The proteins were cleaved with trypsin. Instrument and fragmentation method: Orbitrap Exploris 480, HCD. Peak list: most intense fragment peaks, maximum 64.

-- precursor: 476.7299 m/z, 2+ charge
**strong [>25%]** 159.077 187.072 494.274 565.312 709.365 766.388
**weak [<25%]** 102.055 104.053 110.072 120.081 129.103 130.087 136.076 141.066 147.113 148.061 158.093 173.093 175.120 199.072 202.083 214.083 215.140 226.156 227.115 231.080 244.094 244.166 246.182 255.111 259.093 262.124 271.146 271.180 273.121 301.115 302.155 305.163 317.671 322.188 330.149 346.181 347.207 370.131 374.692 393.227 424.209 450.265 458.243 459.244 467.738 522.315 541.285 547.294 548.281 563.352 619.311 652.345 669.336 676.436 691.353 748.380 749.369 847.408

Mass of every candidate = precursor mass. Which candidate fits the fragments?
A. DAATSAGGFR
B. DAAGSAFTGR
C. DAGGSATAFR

C, peptide DAGGSATAFR.

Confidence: 99%
Fragment ions: 120.081 imm F | 158.093 y1-17 | 159.077 a2 | 173.093 int AT | 175.120 y1 | 187.072 b2 | 202.083 int GGS | 244.094 b3 | 273.121 a4 | 301.115 b4 | 305.163 y2-17 | 317.671 y6-18^2 | 322.188 y2 | 346.181 y7-18^2 | 374.692 y8-18^2 | 393.227 y3 | 494.274 y4 | 548.281 y5-17 | 565.312 y5 | 652.345 y6 | 691.353 y7-18 | 709.365 y7 | 748.380 y8-18 | 766.388 y8